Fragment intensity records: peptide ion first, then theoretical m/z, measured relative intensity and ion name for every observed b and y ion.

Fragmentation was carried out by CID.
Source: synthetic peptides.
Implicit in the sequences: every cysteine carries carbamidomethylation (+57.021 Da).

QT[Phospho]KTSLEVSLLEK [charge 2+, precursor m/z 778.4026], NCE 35
589.356 100 <y(5)>
714.373 60 <y(12)^2>
623.866 30 <y(11)^2>
688.424 29 <y(6)>
817.467 27 <y(7)>
438.175 16 <b(3)>
1118.630 16 <y(10)>
705.350 15 <b(12)^2>
739.339 15 <b(6)>
1017.583 13 <y(9)>
389.239 12 <y(3)>
502.324 11 <y(4)>
640.828 10 <b(11)^2>
626.255 9 <b(5)>
559.819 8 <y(10)^2>
276.155 7 <y(2)>
484.228 7 <b(8)^2>
868.381 7 <b(7)>
344.716 6 <y(6)^2>
930.551 6 <y(8)>
310.080 5 <b(2)>
465.779 4 <y(8)^2>
527.744 4 <b(9)^2>
584.286 4 <b(10)^2>
967.450 4 <b(8)>
1054.482 4 <b(9)>
1409.692 4 <b(12)>
434.694 3 <b(7)^2>
509.295 3 <y(9)^2>
370.173 2 <b(6)^2>
409.237 2 <y(7)^2>
539.223 2 <b(4)>
1167.566 1 <b(10)>
1246.725 1 <y(11)>
1280.650 1 <b(11)>

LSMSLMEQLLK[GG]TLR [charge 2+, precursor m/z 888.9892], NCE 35
631.389 100 <y(4)>
744.473 83 <y(5)>
832.447 79 <y(13)^2>
389.251 56 <y(3)>
1114.658 49 <y(8)>
857.557 40 <y(6)>
1388.728 40 <b(11)>
1245.698 39 <y(9)>
985.615 32 <y(7)>
745.391 25 <b(12)^2>
1602.859 23 <b(13)>
1033.506 21 <b(9)>
788.931 20 <y(12)^2>
1146.590 20 <b(10)>
723.411 16 <y(11)^2>
532.280 12 <b(5)>
792.363 9 <b(7)>
801.933 9 <b(13)^2>
288.203 8 <y(2)>
1358.782 8 <y(10)>
1489.775 8 <b(12)>
920.422 7 <b(8)>
679.895 5 <y(10)^2>
623.353 4 <y(9)^2>
1445.814 4 <y(11)>
557.833 3 <y(8)^2>
663.320 3 <b(6)>
419.196 2 <b(4)>

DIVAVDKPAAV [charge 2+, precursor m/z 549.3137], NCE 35
600.335 100 <y(6)>
498.292 93 <b(5)>
770.441 90 <y(8)>
490.774 69 <b(10)^2>
699.404 68 <y(7)>
491.800 55 <y(10)^2>
435.258 53 <y(9)^2>
399.224 51 <b(4)>
980.541 51 <b(10)>
328.187 41 <b(3)>
869.509 41 <y(9)>
229.118 26 <b(2)>
357.213 20 <y(4)>
485.308 17 <y(5)>
741.414 17 <b(7)>
909.504 15 <b(9)>
613.319 14 <b(6)>
371.211 6 <b(7)^2>
385.724 6 <y(8)^2>
455.256 6 <b(9)^2>
189.123 3 <y(2)>
243.158 3 <y(5)^2>
982.593 2 <y(10)>
300.671 1 <y(6)^2>
419.737 1 <b(8)^2>
838.467 1 <b(8)>

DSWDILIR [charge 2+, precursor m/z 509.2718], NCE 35
629.398 100 <y(5)>
401.287 78 <y(3)>
408.242 71 <y(6)^2>
815.477 63 <y(6)>
288.203 52 <y(2)>
730.341 37 <b(6)>
617.257 36 <b(5)>
175.119 30 <y(1)>
843.425 29 <b(7)>
514.371 25 <y(4)>
203.066 16 <b(2)>
389.146 15 <b(3)>
451.758 4 <y(7)^2>
315.203 2 <y(5)^2>

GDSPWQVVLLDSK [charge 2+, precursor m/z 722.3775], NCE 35
592.837 100 <y(10)^2>
636.353 53 <y(11)^2>
575.340 45 <y(5)>
674.408 42 <y(6)>
1095.583 35 <b(10)>
349.172 28 <y(3)>
869.415 25 <b(8)>
773.477 24 <y(7)>
462.256 23 <y(4)>
901.535 19 <y(8)>
982.499 17 <b(9)>
770.347 15 <b(7)>
1210.610 14 <b(11)>
671.278 10 <b(6)>
1184.667 10 <y(10)>
234.145 9 <y(2)>
1087.615 6 <y(9)>
543.220 5 <b(5)>
260.088 2 <b(3)>
544.311 2 <y(9)^2>
693.867 2 <y(12)^2>
1297.642 2 <b(12)>
1271.699 1 <y(11)>

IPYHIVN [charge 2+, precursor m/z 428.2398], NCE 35
362.213 100 <b(6)^2>
371.698 80 <y(6)^2>
723.419 80 <b(6)>
742.388 38 <y(6)>
624.350 21 <b(5)>
133.061 17 <y(1)>
645.336 13 <y(5)>
232.129 11 <y(2)>
312.679 8 <b(5)^2>
511.266 6 <b(4)>
211.144 5 <b(2)>
345.213 4 <y(3)>
241.640 3 <y(4)^2>

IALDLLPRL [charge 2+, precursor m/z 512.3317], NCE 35
385.256 100 <y(3)>
498.340 70 <y(4)>
839.535 59 <y(7)>
639.408 56 <b(6)>
726.451 48 <y(6)>
611.424 39 <y(5)>
413.239 33 <b(4)>
526.324 32 <b(5)>
420.271 30 <y(7)^2>
185.128 19 <b(2)>
446.784 13 <b(8)^2>
298.213 9 <b(3)>
910.572 9 <y(8)>
455.790 7 <y(8)^2>
288.203 3 <y(2)>
736.460 2 <b(7)>
892.561 1 <b(8)>

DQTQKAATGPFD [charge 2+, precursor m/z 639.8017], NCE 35
844.416 100 <b(8)>
743.368 74 <b(7)>
536.235 69 <y(5)>
435.187 65 <y(4)>
573.283 57 <b(11)^2>
607.272 48 <y(6)>
1035.510 47 <y(10)>
806.404 37 <y(8)>
901.437 35 <b(9)>
378.166 26 <y(3)>
678.309 25 <y(7)>
601.294 21 <b(5)>
934.463 21 <y(9)>
244.093 20 <b(2)>
672.331 18 <b(6)>
518.259 14 <y(10)^2>
473.199 12 <b(4)>
582.288 12 <y(11)^2>
345.140 9 <b(3)>
499.749 7 <b(10)^2>
281.113 5 <y(2)>
451.222 4 <b(9)^2>
372.188 2 <b(7)^2>
403.706 2 <y(8)^2>
422.712 2 <b(8)^2>
998.490 2 <b(10)>